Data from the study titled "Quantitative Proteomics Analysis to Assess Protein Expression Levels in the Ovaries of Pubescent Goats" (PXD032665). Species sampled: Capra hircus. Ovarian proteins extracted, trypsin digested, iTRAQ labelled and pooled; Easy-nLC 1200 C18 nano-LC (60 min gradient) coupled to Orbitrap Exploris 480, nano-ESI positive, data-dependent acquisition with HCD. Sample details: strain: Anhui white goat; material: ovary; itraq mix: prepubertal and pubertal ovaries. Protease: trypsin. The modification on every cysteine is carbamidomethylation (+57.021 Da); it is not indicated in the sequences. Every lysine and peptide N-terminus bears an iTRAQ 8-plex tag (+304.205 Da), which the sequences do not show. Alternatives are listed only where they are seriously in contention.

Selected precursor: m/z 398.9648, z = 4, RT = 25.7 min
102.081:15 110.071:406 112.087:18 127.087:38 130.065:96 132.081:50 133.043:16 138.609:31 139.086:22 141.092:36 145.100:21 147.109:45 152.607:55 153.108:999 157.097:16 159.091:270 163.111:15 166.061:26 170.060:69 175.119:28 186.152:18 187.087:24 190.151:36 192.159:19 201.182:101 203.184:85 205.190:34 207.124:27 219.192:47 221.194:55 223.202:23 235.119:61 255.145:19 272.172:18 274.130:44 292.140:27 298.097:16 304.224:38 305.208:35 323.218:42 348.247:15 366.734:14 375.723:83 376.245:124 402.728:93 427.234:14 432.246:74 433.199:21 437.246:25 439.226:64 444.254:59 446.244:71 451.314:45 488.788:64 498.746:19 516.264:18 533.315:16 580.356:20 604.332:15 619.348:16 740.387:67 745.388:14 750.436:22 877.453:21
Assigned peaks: 451.314 y1, 580.356 y2, 740.387 y3, 877.453 y4, 439.226 y4^2, 516.264 y6^2, 376.245 b1, 619.348 b3, 427.234 b5^2, 348.247 a1, 292.140 int(GPH), 110.071 Imm-H, 133.043 Imm-C(cam), 159.091 Imm-W, 305.208 intact tag
ID: AWGPHCEK (0.99)
Modifications: only the fixed ones; Chemical formula: C57[13C]14H109N19[15N]2O18S; Mass error: -5.6 ppm; Share of listed intensity explained: 29%; Bonds covered: 7 of 7; Stretches of unproven order: none